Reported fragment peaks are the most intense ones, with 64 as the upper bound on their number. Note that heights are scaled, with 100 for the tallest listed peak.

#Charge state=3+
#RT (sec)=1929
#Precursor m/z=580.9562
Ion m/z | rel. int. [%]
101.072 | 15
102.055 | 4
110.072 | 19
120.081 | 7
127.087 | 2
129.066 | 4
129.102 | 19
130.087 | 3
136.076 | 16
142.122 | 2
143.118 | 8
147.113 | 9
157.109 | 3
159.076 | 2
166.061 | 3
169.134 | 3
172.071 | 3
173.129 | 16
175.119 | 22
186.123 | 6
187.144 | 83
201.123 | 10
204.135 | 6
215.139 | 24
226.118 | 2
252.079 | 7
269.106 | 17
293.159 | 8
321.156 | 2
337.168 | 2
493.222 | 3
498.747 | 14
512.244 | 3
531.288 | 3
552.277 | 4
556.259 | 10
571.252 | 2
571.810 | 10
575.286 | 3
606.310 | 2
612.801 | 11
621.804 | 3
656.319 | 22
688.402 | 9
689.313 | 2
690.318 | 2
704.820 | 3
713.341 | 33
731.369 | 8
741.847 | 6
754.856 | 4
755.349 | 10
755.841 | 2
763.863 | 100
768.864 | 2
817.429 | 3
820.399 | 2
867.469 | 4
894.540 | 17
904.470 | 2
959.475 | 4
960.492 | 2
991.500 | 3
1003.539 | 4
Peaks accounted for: 101.072 is imm(Q) | 102.055 is imm(E) | 136.076 is imm(Y) | 157.109 is y1-H2O | 159.076 is int. AS | 173.129 is int. SL-CO | 175.119 is y1 | 187.144 is a2 | 201.123 is int. SL | 215.139 is b2 | 321.156 is y2-NH3 | 498.747 is y8²⁺ | 512.244 is y4 | 556.259 is y9²⁺ | 606.310 is b11-H2O²⁺ | 612.801 is y10²⁺ | 656.319 is y11²⁺ | 704.820 is y12-NH3²⁺ | 713.341 is y12²⁺ | 754.856 is y13-H2O²⁺ | 755.349 is y13-NH3²⁺ | 763.863 is y13²⁺ | 820.399 is y14²⁺
Top hit: TLTNSLDREQASSYR (99%)
Modifications: none
Elemental formula: C71H117N23O28
Calculated mass: 1739.8438 Da
Bonds covered: 9 of 14
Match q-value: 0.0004

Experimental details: The biological source of the sample is Homo sapiens. Sample conditions: material: tumor tissue; clinical group: papillary craniopharyngioma. Digestion was done with trypsin. Fragmentation: HCD; instrument: Q Exactive Plus.